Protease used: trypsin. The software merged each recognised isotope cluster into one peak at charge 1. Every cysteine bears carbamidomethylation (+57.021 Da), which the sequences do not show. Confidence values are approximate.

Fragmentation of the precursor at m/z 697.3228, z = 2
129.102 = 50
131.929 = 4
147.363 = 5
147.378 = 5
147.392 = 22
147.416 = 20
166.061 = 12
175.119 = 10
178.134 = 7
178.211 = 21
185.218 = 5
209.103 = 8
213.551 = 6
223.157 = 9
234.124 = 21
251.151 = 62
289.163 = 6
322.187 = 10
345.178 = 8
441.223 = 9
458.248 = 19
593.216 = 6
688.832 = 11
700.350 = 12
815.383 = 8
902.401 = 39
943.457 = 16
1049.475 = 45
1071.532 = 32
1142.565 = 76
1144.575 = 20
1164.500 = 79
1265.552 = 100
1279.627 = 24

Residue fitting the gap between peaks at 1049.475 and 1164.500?
A difference of 115.025 is observed; it matches aspartate (D), residue mass 115.027.

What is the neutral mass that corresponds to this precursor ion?
The m/z less the proton mass (1.00728), all multiplied by 2, is 1392.631 Da.

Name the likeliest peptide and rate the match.
KTDFSDTFYGGR (confident)

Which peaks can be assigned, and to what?
y11	1265.552
y10	1164.500
y9	1049.475
y8	902.401
y6	700.350
y1	175.119
b3	345.178
y7	815.383
y3	289.163

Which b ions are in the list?
b3.

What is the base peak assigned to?
m/z 1265.552 = y11; the last 11 residues (TDFSDTFYGGR), charge 1+.

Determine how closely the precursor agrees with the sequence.
m/z (calc) = 697.3228; error = 0.0 ppm.